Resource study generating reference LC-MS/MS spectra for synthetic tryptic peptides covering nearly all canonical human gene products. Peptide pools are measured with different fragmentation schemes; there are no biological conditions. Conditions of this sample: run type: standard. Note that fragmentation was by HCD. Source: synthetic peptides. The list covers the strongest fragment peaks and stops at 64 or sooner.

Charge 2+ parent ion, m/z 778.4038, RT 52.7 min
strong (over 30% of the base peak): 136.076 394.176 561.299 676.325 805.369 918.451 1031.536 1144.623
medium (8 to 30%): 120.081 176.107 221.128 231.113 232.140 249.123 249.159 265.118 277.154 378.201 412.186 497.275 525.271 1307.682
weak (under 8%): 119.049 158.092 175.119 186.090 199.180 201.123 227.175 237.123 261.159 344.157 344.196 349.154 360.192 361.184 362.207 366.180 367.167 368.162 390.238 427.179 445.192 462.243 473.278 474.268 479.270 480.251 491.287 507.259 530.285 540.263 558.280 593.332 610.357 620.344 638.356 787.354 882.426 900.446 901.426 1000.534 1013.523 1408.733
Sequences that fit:
  FTYIILEDSLEGR - high, 99%
Elemental formula: C71H110N16O23
Theoretical neutral mass: 1554.7930 Da
Error: +0.0 ppm
Matched intensity: 93%
Stretches of unproven order: none
Ions assigned: 175.119 y1 | 232.140 y2 | 361.184 y3 | 474.268 y4 | 561.299 y5 | 676.325 y6 | 805.369 y7 | 918.451 y8 | 1031.536 y9 | 1144.623 y10 | 1307.682 y11 | 1408.733 y12 | 249.123 b2 | 412.186 b3 | 525.271 b4 | 638.356 b5 | 158.092 y1-NH3 | 344.157 y3-NH3 | 787.354 y7-H2O | 900.446 y8-H2O | 901.426 y8-NH3 | 1013.523 y9-H2O | 231.113 b2-H2O | 394.176 b3-H2O | 507.259 b4-H2O | 620.344 b5-H2O | 221.128 a2 | 497.275 a4 | 610.357 a5 | 199.180 II-CO internal | 201.123 SL internal | 227.175 II internal | 237.123 TY-CO internal | 249.159 YI-CO internal | 265.118 TY internal | 277.154 YI internal | 360.192 TYI-H2O internal | 378.201 TYI internal | 390.238 YII internal | 445.192 LEDS internal | 491.287 TYII internal | 120.081 immonium F | 136.076 immonium Y